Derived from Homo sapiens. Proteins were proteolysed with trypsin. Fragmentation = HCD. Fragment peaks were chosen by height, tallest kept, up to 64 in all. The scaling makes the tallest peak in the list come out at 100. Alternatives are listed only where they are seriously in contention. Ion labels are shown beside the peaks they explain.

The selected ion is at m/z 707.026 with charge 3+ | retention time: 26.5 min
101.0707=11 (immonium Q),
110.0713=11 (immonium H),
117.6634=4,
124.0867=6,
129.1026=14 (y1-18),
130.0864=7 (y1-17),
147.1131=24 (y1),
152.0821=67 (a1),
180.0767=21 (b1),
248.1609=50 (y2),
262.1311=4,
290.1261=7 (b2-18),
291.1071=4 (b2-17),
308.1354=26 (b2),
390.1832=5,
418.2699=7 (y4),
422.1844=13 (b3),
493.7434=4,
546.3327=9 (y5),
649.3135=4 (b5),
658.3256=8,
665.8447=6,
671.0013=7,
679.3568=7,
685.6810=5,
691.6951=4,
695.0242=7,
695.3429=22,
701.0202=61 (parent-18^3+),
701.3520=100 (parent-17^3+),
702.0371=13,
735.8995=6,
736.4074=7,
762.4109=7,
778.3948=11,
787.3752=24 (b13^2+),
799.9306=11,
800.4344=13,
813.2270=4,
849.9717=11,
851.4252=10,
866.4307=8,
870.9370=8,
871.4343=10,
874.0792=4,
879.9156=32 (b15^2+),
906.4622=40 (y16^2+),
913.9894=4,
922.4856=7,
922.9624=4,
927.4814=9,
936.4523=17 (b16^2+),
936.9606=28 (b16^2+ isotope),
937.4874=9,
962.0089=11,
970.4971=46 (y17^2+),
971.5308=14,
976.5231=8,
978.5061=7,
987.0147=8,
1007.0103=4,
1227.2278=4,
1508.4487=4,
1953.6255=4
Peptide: (+42.01)-HQNVQLPREGQEDQGLTK
Match confidence: very strong
Molecular formula: C88H143N29O32; Theoretical neutral mass: 2118.0454 Da; Matched intensity: 67%; Bonds covered: 9 of 17